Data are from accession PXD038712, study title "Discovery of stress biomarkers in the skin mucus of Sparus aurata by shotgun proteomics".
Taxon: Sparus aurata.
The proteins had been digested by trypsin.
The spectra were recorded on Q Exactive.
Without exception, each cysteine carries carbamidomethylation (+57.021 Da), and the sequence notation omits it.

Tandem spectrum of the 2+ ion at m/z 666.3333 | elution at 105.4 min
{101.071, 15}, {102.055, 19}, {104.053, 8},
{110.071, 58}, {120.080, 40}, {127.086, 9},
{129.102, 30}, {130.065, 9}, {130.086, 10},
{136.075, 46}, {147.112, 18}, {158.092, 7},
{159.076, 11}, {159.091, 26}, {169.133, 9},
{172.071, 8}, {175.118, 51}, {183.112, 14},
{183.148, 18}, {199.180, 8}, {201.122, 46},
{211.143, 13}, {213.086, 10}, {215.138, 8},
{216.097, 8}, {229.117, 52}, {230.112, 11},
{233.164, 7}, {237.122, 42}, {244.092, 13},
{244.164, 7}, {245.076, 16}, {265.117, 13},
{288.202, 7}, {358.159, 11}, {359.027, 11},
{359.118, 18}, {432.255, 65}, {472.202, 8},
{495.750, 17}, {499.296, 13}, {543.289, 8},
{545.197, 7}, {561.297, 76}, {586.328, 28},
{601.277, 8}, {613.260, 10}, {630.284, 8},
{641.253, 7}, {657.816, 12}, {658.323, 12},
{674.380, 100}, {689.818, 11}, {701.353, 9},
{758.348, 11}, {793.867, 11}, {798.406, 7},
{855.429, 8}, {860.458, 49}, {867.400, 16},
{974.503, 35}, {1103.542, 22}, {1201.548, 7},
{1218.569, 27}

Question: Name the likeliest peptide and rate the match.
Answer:
1) IDENWLEGSIR: very strong

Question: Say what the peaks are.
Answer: immonium E 102.055, y1-NH3 158.092, immonium W 159.091, y1 175.118, a2 201.122, internal EN-CO 216.097, b2 229.117, internal EN 244.092, internal DE 245.076, y2 288.202, b3 358.159, internal DEN 359.118, y4 432.255, b4 472.202, y5-H2O 543.289, internal DENW 545.197, y5 561.297, y10-NH3²⁺ 601.277, b5-NH3 641.253, p-NH3²⁺ 657.816, p-NH3²⁺ iso1 658.323, y6 674.380, y7 860.458, y8 974.503, y9 1103.542, y10-NH3 1201.548, y10 1218.569

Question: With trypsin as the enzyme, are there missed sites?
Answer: Count: 0.

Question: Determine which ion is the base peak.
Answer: m/z 674.380 is y6: the last 6 residues (LEGSIR), charge 1+.

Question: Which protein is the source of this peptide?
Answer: Endophilin-A (SH3GL1, A0A671WZX0), residues 333 to 343.

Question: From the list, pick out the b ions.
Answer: b2, b3 and b4.